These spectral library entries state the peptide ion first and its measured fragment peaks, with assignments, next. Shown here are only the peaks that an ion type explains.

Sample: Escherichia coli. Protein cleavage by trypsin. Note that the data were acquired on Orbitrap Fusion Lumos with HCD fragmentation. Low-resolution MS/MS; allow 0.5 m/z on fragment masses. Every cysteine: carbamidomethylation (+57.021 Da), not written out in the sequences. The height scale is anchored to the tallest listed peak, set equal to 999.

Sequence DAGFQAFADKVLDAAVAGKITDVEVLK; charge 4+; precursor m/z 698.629
120.20 [587] <immonium F>
129.03 [847] <y1-H2O+>
147.14 [283] <y1+>
158.99 [999] <a2+>
187.07 [859] <b2+>
226.15 [236] <b3-H2O+>
244.09 [474] <b3+>
391.22 [197] <b4+>
587.53 [354] <y5+>
803.33 [203] <y7+>
821.54 [196] <y16++>
916.67 [281] <y8+>
Conf.: 99%